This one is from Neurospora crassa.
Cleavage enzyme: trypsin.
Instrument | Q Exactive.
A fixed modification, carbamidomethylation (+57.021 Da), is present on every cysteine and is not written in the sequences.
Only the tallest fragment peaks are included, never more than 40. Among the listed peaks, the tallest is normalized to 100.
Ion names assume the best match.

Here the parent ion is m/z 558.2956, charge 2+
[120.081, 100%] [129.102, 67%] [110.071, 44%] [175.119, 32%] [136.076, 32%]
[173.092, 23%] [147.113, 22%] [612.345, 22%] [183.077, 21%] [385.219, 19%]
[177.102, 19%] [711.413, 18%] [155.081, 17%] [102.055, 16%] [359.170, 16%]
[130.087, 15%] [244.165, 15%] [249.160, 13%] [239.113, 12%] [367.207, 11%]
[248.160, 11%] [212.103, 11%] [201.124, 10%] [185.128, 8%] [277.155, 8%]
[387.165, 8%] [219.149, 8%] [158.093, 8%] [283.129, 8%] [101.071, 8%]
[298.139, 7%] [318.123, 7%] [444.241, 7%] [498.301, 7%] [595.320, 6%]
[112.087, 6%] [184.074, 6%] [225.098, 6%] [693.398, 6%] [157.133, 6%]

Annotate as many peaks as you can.
m/z 147.11: y1 +K
m/z 248.16: y2 +T
m/z 385.22: y3 +H
m/z 498.30: y4 +L
m/z 612.35: y5 +N
m/z 711.41: y6 +V
m/z 129.10: y1-H2O
m/z 130.09: y1-NH3
m/z 367.21: y3-H2O
m/z 595.32: y5-NH3
m/z 693.40: y6-H2O
m/z 183.08: b2-H2O
m/z 387.17: b4-H2O
m/z 102.06: a1
m/z 173.09: a2
m/z 239.11: HT internal
m/z 110.07: H immonium
m/z 120.08: F immonium

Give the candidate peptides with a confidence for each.
EAGFVNLHTK (firm)

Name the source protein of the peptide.
S-adenosyl-L-methionine-dependent methyltransferase (NCU08988, Q7S2Y1), residues 307 to 316.

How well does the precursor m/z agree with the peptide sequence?
Calculation gives m/z 558.2958, hence an error of -0.4 ppm.

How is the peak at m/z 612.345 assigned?
The annotation at m/z 612.345 is y5, which stands for the last 5 residues (NLHTK), charge 1+.